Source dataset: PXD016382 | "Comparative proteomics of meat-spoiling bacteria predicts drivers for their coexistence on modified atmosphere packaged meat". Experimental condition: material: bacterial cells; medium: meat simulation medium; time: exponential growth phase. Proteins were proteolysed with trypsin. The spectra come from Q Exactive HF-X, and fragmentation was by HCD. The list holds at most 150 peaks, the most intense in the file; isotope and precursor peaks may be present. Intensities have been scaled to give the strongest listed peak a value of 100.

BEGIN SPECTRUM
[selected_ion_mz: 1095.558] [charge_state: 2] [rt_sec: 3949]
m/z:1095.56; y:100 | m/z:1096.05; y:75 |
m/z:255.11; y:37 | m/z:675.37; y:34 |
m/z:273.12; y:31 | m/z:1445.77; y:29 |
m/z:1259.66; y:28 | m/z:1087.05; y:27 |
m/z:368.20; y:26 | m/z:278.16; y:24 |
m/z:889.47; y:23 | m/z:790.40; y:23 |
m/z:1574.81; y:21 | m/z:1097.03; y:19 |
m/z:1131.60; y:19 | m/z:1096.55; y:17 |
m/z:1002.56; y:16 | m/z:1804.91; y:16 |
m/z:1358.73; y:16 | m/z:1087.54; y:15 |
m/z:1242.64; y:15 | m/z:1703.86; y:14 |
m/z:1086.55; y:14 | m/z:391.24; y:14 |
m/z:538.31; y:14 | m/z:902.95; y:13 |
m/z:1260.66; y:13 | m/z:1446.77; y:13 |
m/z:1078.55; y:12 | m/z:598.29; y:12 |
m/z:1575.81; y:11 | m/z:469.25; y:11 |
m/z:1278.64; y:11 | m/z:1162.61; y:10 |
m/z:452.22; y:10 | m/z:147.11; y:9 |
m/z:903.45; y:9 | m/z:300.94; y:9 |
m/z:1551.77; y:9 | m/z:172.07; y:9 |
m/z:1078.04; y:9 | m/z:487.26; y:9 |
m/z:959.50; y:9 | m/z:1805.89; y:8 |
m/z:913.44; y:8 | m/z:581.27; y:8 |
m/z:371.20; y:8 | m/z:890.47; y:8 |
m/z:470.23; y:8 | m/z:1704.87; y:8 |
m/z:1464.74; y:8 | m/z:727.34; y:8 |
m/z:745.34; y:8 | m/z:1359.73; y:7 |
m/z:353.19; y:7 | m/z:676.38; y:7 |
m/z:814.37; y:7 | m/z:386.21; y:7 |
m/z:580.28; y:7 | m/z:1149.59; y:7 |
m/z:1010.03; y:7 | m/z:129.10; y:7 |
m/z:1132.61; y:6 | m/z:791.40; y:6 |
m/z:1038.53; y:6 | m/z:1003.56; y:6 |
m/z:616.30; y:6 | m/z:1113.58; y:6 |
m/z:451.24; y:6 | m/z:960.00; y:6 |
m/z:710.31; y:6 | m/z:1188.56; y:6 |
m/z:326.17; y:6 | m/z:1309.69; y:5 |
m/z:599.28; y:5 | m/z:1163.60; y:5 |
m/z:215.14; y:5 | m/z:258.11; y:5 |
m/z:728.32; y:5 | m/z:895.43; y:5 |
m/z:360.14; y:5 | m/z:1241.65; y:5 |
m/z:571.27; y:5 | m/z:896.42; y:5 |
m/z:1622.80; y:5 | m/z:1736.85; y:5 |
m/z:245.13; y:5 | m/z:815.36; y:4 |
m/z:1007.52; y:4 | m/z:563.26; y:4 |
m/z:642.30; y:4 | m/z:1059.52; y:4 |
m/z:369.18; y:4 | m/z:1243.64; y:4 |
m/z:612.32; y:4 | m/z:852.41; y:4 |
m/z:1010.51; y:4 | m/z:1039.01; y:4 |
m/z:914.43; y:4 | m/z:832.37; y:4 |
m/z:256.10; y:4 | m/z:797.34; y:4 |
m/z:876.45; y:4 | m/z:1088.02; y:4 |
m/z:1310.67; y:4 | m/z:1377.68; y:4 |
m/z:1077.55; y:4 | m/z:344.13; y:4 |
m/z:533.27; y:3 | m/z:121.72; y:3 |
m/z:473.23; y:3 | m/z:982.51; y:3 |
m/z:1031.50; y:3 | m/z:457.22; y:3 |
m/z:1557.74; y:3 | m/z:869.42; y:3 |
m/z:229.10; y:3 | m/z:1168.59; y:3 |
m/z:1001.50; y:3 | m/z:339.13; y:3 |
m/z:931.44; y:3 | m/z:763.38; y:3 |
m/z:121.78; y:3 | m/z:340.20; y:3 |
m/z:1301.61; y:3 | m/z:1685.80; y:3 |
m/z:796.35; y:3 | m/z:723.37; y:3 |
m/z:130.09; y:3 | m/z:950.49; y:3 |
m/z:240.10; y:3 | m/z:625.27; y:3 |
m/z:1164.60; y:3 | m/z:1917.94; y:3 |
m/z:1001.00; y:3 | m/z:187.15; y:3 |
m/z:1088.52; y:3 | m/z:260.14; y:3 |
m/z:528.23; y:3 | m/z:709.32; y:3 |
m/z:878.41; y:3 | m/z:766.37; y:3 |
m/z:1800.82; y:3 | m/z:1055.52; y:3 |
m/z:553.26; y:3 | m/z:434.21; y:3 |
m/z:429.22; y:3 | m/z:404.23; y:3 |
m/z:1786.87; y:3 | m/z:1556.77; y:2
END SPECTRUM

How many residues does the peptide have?
Its length is 19 residues.

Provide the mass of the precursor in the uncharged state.
Computed: 2189.101 Da. Method: (m/z − 1.00728) × 2.

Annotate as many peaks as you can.
p(2+) = 1095.56, p(2+) M+1 = 1096.05, b3-18 = 255.11, y5 = 675.37, b3 = 273.12, y12 = 1445.77, y10 = 1259.66, p-17(2+) = 1087.05, b4-18 = 368.20, y2 = 278.16, y7 = 889.47, y6 = 790.40, y13 = 1574.81, y9 = 1131.60, p(2+) M+2 = 1096.55, y8 = 1002.56, y15 = 1804.91, y11 = 1358.73, p-17(2+) M+1 = 1087.54, y10-17 = 1242.64, y14 = 1703.86, p-18(2+) = 1086.55, y3 = 391.24, y4 = 538.31, y15(2+) = 902.95, y10 M+1 = 1260.66, y12 M+1 = 1446.77, b6-18 = 598.29, y13 M+1 = 1575.81, b5-18 = 469.25, y1 = 147.11, a9 = 903.45, b2 = 172.07, b5 = 487.26, y16(2+) = 959.50, b9-18 = 913.44, int(QEI) = 371.20, y7 M+1 = 890.47, b5-17 = 470.23, y14 M+1 = 1704.87, b7-18 = 727.34, b7 = 745.34, y11 M+1 = 1359.73, int(QEI-18) = 353.19, y5 M+1 = 676.38, b8-18 = 814.37, b4 = 386.21, y17(2+) = 1010.03, y1-18 = 129.10, y9 M+1 = 1132.61, y6 M+1 = 791.40, y18(2+) = 1038.53, y8 M+1 = 1003.56, b6 = 616.30, y16(2+) M+1 = 960.00, b11 = 1188.56, b6-17 = 599.28, int(TL) = 215.14, int(QE) = 258.11, b7-17 = 728.32, int(TEE) = 360.14, y10-18 = 1241.65, a3 = 245.13, b8-17 = 815.36, b10 = 1059.52, b4-17 = 369.18, y10-17 M+1 = 1243.64, b9-17 = 914.43, b8 = 832.37, b3-17 = 256.10, int(LTEE) = 473.23, b9 = 931.44, y1-17 = 130.09, y16-18(2+) = 950.49, int(QE-18) = 240.10, int(TL-28) = 187.15, y2-18 = 260.14

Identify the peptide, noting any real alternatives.
NGTLTEESVQEIVDHFIMK, 0.99

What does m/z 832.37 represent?
Peak m/z 832.37 -> b8: the first 8 residues (NGTLTEES), charge 1+.

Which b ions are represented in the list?
b2, b3, b4, b5, b6, b7, b8, b9, b10 and b11.